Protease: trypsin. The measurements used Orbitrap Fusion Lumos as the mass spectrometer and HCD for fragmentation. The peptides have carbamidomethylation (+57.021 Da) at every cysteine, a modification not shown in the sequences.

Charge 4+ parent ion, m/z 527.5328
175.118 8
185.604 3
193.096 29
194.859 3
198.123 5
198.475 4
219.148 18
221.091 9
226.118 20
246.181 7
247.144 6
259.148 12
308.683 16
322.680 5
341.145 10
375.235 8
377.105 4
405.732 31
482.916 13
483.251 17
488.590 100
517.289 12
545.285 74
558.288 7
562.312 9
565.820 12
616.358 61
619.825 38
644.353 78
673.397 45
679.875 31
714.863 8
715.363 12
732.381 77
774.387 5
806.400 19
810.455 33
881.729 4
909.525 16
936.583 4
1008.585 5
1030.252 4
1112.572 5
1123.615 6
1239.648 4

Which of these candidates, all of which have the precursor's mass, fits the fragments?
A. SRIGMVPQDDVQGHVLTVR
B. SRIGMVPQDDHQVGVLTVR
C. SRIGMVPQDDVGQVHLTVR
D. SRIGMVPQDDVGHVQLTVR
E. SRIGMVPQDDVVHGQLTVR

E, which is SRIGMVPQDDVVHGQLTVR. Matched b and y ion counts: 12 for A, 11 for B, 12 for C, 12 for D and 15 for E.

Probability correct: 0.99
Annotated peaks: 175.118 is y1 | 198.123 is int PQ-28 | 226.118 is int PQ | 322.680 is b6(2+) | 341.145 is int PQD | 375.235 is y3 | 405.732 is y7(2+) | 488.590 is y13(3+) | 517.289 is a5 | 545.285 is b5 | 562.312 is y10(2+) | 616.358 is a6 | 619.825 is y11(2+) | 644.353 is b6 | 673.397 is y6 | 732.381 is y13(2+) | 810.455 is y7 | 909.525 is y8 | 1008.585 is y9 | 1123.615 is y10